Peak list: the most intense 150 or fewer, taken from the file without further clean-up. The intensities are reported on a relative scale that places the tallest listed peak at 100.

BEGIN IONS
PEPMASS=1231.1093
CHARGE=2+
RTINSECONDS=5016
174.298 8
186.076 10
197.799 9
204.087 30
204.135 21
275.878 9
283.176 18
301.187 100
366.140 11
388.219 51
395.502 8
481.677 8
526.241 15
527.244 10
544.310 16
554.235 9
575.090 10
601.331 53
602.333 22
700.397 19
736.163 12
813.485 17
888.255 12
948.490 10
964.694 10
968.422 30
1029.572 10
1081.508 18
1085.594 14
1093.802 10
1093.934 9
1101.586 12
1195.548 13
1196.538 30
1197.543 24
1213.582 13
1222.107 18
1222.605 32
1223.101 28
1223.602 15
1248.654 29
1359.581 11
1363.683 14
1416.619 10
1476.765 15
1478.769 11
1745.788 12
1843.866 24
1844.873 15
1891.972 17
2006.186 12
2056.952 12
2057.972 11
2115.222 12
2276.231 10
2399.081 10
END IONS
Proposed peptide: QGTFHSQQALDYGSQLVGGVSPGK
Confidence: 0.90
Precursor mass error: +0.3 ppm
Protein match: Succinate--CoA ligase [ADP/GDP-forming] subunit alpha, mitochondrial (SUCLG1, A0A8C4IX68)
Protein positions: 52-75
Protein's organism: Dicentrarchus labrax
Stretches of unproven order: Q1-A9, G13-Q15, G19-V20, G23-K24
Peaks accounted for: 204.135 y2; 283.176 y3-H2O; 301.187 y3; 388.219 y4; 544.310 y6; 554.235 b5-NH3; 601.331 y7; 602.333 y7 13C; 700.397 y8; 813.485 y9; 968.422 b9-NH3; 1081.508 b10-NH3; 1085.594 y12; 1195.548 b11-H2O; 1196.538 b11-NH3; 1197.543 b11-NH3 13C; 1222.107 p-H2O^2; 1222.605 p-NH3^2; 1223.101 p-NH3^2 13C; 1223.602 p-NH3^2 13C2; 1248.654 y13; 1359.581 b12-NH3; 1363.683 y14; 1416.619 b13-NH3; 1476.765 y15; 1843.866 b17-NH3; 1844.873 b17-NH3 13C; 2056.952 b20-NH3; 2057.972 b20-NH3 13C

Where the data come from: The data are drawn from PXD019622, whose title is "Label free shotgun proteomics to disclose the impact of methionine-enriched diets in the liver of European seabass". The analysed material came from Dicentrarchus labrax. The sample: material: liver; time: 85 days of feeding. Peptides were produced with trypsin as the protease. MS used: Q Exactive.